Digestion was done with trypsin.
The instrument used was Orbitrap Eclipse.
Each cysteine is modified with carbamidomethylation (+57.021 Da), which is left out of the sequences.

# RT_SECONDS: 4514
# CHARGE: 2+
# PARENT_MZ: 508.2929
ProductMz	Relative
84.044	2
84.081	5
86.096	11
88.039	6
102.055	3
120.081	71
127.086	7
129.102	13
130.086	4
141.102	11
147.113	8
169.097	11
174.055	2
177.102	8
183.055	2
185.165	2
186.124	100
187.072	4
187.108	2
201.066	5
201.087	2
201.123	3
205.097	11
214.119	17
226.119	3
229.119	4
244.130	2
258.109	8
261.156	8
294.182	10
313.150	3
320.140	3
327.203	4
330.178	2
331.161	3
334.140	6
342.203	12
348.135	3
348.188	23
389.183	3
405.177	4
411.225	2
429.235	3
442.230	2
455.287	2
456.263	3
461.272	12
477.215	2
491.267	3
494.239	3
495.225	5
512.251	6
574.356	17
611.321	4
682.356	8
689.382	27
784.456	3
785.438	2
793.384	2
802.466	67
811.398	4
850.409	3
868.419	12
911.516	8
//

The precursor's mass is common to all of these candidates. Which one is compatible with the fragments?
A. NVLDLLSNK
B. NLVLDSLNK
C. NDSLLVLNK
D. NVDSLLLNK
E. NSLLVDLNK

Choice A (NVLDLLSNK). The b and y ions that match come to 10 for A, 5 for B, 2 for C, 4 for D and 2 for E.

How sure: secure, 99%
Matched peaks: y1 147.113, y2 261.156, y3 348.188, y4 461.272, y5 574.356, y6 689.382, y7 802.466, b2 214.119, b3 327.203, b4 442.230, y1-H2O 129.102, y1-NH3 130.086, y2-NH3 244.130, y3-H2O 330.178, y3-NH3 331.161, y7-H2O 784.456, y7-NH3 785.438, a2 186.124, int(LS) 201.123, int(LD) 229.119, int(LDL) 342.203, int(DLLS) 429.235, int(LDLL) 455.287, immonium K-NH3 84.081, immonium L/I 86.096, immonium D 88.039